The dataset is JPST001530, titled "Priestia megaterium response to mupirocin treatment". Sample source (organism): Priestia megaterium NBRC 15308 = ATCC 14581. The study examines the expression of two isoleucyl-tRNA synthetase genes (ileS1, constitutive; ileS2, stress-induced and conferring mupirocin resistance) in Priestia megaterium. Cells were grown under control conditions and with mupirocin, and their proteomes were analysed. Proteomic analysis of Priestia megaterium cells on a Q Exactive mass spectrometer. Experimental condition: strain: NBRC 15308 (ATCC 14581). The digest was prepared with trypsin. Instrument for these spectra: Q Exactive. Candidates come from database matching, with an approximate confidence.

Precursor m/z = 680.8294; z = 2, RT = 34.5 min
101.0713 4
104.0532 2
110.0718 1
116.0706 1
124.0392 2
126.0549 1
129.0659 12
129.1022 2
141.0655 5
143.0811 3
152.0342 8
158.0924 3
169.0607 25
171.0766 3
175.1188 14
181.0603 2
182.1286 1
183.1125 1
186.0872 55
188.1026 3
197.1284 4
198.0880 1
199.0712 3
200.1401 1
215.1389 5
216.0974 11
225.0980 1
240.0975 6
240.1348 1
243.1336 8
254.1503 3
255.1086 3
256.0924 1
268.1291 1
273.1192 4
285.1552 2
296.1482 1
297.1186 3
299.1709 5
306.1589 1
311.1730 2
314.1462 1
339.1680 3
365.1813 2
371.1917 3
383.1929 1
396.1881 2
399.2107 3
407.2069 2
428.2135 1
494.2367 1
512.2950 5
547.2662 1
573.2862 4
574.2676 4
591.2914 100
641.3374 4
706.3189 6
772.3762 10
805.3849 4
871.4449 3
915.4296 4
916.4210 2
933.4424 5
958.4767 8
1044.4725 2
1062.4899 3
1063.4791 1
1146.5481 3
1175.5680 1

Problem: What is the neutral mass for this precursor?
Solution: The m/z less the proton mass (1.00728), all multiplied by 2, is 1359.644 Da.

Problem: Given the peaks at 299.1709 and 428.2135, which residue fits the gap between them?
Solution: Between the peaks lies a gap of 129.0426, matching glutamate (E), for which the residue mass is 129.0426.

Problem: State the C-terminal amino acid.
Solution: R = arginine.

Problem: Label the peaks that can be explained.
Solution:
591.29 → y5
186.09 → b2
169.06 → b2-NH3
175.12 → y1
243.13 → int(IE)
706.32 → y6
215.14 → int(IE-CO)
299.17 → b3
933.44 → y8
101.07 → Imm-Q
573.29 → y5-H2O
574.27 → y5-NH3
915.43 → y8-H2O
805.38 → y7
1062.49 → y9
158.09 → a2
371.19 → int(QIE)
1044.47 → y9-H2O
916.42 → y8-NH3
407.21 → y3
104.05 → Imm-M
494.24 → y4
428.21 → b4
1175.57 → y10
306.16 → y2

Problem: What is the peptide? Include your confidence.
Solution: GQIEQVDPSTMR (0.99)
Another precursor seems to contribute: NTGMSVMELSHR/2 at m/z 681.32, with b2 216.10, b3 273.12, y3 399.21, y4 512.30, y5 641.34, y6 772.38, y7 871.44, y8 958.48